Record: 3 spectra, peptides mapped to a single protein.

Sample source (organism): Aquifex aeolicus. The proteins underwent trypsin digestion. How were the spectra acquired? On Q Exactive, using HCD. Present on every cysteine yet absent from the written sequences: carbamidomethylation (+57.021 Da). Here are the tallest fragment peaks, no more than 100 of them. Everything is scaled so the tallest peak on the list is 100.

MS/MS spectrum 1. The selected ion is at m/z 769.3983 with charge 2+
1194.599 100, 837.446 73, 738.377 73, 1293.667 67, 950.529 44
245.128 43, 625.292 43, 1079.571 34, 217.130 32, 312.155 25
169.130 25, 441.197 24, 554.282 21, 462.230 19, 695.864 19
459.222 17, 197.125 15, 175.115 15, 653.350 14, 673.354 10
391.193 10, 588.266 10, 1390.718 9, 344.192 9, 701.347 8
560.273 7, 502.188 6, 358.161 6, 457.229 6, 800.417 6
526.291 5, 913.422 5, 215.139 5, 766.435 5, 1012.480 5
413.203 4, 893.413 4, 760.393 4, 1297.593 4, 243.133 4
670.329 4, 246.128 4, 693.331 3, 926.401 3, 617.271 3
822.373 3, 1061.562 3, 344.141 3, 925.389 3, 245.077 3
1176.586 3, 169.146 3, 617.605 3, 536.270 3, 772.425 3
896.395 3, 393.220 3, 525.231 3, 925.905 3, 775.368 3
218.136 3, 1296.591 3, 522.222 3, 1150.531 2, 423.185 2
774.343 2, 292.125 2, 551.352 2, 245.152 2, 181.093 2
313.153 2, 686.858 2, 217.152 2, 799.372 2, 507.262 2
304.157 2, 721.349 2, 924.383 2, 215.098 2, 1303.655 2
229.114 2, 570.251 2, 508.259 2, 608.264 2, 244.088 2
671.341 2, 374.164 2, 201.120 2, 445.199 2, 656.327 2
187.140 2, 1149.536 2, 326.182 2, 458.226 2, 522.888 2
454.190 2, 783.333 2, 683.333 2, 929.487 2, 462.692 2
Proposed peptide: FPVDELVLYASER
Confidence: very strong, 99%
Assigned peaks: 215.139 is int. EL-28 | 243.133 is int. EL | 245.077 is int. DE | 245.128 is b(2) | 304.157 is y(2) | 312.155 is int. PVD | 326.182 is b(3)-18 | 344.192 is b(3) | 358.161 is int. DEL | 374.164 is y(3)-17 | 391.193 is y(3) | 441.197 is int. PVDE | 445.199 is y(4)-17 | 457.229 is int. VDEL | 459.222 is b(4) | 462.230 is y(4) | 554.282 is int. PVDEL | 560.273 is a(5) | 570.251 is b(5)-18 | 588.266 is b(5) | 608.264 is y(5)-17 | 625.292 is y(5) | 653.350 is int. PVDELV | 673.354 is a(6) | 683.333 is b(6)-18 | 686.858 is y(12)-18^2 | 695.864 is y(12)^2 | 701.347 is b(6) | 721.349 is y(6)-17 | 738.377 is y(6) | 760.393 is parent-18^2 | 772.425 is a(7) | 800.417 is b(7) | 837.446 is y(7) | 950.529 is y(8) | 1061.562 is y(9)-18 | 1079.571 is y(9) | 1176.586 is y(10)-18 | 1194.599 is y(10) | 1293.667 is y(11) | 1390.718 is y(12)

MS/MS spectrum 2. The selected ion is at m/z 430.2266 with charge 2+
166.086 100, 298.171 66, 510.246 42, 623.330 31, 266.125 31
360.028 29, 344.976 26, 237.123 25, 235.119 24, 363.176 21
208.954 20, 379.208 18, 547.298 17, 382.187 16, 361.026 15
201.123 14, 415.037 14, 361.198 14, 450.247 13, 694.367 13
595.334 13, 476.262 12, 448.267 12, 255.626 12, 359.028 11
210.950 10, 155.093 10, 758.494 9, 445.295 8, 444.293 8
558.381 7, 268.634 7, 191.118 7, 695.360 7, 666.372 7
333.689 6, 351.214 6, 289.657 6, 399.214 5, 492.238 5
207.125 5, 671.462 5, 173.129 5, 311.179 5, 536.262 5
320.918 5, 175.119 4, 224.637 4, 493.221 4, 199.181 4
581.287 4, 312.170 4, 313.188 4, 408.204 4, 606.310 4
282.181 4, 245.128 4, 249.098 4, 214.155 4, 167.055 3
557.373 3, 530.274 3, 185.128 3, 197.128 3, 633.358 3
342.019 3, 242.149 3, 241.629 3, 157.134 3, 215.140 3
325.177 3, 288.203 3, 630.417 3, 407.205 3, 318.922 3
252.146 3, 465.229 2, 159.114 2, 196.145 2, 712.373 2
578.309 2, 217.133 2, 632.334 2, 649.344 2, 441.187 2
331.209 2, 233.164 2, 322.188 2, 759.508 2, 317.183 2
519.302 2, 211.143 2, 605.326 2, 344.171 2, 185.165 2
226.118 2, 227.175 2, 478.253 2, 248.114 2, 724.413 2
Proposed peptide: FPHQIAF
Confidence: strong, 95%
Assigned peaks: 166.086 is y(1) | 217.133 is a(2) | 237.123 is y(2) | 245.128 is b(2) | 255.626 is b(4)^2 | 312.170 is b(5)^2 | 313.188 is int. QIA | 363.176 is int. PHQ | 379.208 is int. HQI | 382.187 is b(3) | 450.247 is int. HQIA | 476.262 is int. PHQI | 492.238 is b(4)-18 | 493.221 is b(4)-17 | 510.246 is b(4) | 547.298 is int. PHQIA | 595.334 is a(5) | 606.310 is b(5)-17 | 623.330 is b(5) | 666.372 is a(6) | 694.367 is b(6) | 712.373 is y(6)

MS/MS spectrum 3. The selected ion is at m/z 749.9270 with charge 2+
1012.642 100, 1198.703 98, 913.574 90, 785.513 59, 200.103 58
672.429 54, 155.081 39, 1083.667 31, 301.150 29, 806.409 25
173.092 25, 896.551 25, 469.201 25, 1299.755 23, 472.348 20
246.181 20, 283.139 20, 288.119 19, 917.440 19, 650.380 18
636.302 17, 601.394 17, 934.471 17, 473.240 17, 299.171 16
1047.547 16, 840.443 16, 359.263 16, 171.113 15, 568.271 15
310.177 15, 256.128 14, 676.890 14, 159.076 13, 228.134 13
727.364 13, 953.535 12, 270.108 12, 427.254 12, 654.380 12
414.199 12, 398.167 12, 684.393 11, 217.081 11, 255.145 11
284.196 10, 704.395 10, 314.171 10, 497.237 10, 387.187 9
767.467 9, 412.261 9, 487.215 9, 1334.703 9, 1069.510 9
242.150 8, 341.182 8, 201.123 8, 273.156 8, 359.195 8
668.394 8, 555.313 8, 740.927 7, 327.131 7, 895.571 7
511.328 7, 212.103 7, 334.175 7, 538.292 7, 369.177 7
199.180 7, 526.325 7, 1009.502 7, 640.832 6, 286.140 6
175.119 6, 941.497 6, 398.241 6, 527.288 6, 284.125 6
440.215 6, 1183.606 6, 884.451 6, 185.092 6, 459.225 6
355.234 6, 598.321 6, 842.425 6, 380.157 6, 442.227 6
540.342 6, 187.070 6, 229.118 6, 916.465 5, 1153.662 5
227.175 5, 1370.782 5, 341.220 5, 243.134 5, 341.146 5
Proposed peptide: GAATN(+0.98)AVQIAELLVK
Confidence: very strong, 99%
Assigned peaks: 155.081 is int. AT-18 | 159.076 is int. N(+0.98)A-28 | 171.113 is int. AV | 173.092 is int. AT | 187.070 is int. N(+0.98)A | 199.180 is int. LL-28 | 200.103 is b(3) | 217.081 is int. TN(+0.98) | 227.175 is int. LL | 228.134 is int. VQ | 242.150 is int. QI | 243.134 is int. EL | 246.181 is y(2) | 270.108 is int. ATN(+0.98)-18 | 273.156 is a(4) | 283.139 is b(4)-18 | 286.140 is int. N(+0.98)AV | 288.119 is int. ATN(+0.98) | 299.171 is int. AVQ | 301.150 is b(4) | 314.171 is int. IAE | 341.220 is int. VQI | 359.263 is y(3) | 387.187 is int. TN(+0.98)AV | 398.167 is b(5)-18 | 414.199 is int. N(+0.98)AVQ | 427.254 is int. IAEL | 442.227 is int. QIAE | 469.201 is b(6)-18 | 472.348 is y(4) | 487.215 is b(6) | 568.271 is b(7)-18 | 601.394 is y(5) | 650.380 is y(12)^2 | 672.429 is y(6) | 676.890 is y(13)-18^2 | 740.927 is parent-18^2 | 785.513 is y(7) | 895.571 is y(8)-18 | 896.551 is y(8)-17 | 913.574 is y(8) | 1009.502 is b(11)-18 | 1012.642 is y(9) | 1083.667 is y(10) | 1198.703 is y(11) | 1299.755 is y(12) | 1370.782 is y(13)

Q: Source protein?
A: Aspartate-semialdehyde dehydrogenase (asd, O67716).

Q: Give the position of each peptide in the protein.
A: FPVDELVLYASER (27-39), FPHQIAF (190-196), GAATNAVQIAELLVK (322-336).

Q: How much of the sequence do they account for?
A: 10% (35 of 340 residues).